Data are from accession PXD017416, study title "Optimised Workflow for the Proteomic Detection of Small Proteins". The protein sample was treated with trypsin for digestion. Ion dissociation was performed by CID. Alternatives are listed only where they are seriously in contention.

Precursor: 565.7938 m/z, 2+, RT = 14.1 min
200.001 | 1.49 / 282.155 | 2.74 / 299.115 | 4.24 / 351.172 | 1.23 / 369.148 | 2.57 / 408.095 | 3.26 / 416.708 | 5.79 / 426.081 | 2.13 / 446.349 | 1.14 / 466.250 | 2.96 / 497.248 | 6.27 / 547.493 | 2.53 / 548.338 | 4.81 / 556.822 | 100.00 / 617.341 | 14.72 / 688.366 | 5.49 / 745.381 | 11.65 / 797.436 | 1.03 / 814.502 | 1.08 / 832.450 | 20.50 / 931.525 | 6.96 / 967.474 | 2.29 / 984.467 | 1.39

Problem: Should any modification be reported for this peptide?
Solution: No, there is none to report.

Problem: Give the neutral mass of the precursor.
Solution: That works out to 1129.573 Da: (m/z − 1.00728) × 2.

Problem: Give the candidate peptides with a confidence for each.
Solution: QAVSGAGNEAVK
Reliability: confident, 99%
Also possible: -

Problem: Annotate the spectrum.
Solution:
y6+ 617.341
y7+ 688.366
y8+ 745.381
y9++ 416.708
y10++ 466.250
b11+ 984.467
b3-NH3+ 282.155
b6-NH3+ 497.248
b11-NH3+ 967.474

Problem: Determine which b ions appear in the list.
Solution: b11.

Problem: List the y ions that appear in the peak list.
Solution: y6, y7, y8, y9 and y10.

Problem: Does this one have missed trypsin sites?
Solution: There are none.

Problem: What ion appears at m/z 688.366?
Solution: The identity of the m/z 688.366 peak is y7+: the last 7 residues (AGNEAVK), charge 1+.